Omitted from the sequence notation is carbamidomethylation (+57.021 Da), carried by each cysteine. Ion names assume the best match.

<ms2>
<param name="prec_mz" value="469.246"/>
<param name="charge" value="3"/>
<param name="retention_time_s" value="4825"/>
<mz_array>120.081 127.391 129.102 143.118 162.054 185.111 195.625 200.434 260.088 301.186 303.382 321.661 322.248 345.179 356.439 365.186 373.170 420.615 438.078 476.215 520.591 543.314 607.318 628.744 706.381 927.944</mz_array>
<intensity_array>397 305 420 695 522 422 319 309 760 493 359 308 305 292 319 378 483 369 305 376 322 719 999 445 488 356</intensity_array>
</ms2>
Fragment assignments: 129.102 y1-18 | 260.088 b3 | 301.186 y3-64 | 345.179 y6-17^2 | 365.186 y3 | 373.170 b4 | 476.215 y4-18 | 543.314 y5-64 | 607.318 y5 | 706.381 y6
Peptide: SGDLIDVVLEM[+15.9949]AK
Confidence: 0.90
Next best: none found
Modifications: oxidation on M11
Bond coverage: 5 of 12
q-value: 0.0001
Precursor neutral mass: 1404.716 Da

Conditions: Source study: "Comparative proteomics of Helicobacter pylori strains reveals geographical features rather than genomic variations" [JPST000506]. Recorded for this sample: organism: Helicobacter pylori. The digestion used trypsin.